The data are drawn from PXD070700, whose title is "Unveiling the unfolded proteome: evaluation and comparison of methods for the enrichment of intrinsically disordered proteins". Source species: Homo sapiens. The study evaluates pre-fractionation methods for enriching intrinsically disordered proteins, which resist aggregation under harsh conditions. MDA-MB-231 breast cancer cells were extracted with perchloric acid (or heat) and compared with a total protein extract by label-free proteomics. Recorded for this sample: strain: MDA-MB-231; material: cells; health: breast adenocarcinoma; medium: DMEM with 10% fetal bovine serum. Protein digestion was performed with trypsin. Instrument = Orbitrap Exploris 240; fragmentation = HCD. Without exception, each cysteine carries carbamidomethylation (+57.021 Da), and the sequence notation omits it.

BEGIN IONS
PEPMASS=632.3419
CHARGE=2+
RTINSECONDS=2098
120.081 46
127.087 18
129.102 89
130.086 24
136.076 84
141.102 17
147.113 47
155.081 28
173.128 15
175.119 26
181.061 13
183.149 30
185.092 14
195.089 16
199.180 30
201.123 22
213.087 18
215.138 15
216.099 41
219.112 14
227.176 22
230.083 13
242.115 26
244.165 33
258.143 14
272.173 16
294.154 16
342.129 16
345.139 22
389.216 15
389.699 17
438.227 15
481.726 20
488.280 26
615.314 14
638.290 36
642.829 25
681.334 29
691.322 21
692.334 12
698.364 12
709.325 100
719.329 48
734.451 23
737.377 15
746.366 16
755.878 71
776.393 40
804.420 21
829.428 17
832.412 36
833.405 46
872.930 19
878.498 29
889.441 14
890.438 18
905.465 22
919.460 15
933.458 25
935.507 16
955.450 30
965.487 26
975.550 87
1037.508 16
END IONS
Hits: {"LLFNPSGPYQK": 0.99}
Modifications: none
Formula: C60H90N14O16
Theoretical neutral mass: 1262.6659 Da
Share of listed intensity explained: 28%
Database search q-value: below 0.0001
Source protein: Chemokine-like factor (CKLF, Q9UBR5)
Location: 132-142
Organism: Homo sapiens
Stretches of unproven order: P5-P8, Y9-Q10
What each peak is: immonium F at 120.081; y1-H2O at 129.102; y1-NH3 at 130.086; immonium Y at 136.076; y1 at 147.113; a2 at 199.180; b2 at 227.176; internal PSG at 242.115; y2-NH3 at 258.143; y3 at 438.227; b4 at 488.280; y7 at 776.393; y8 at 890.438; y9 at 1037.508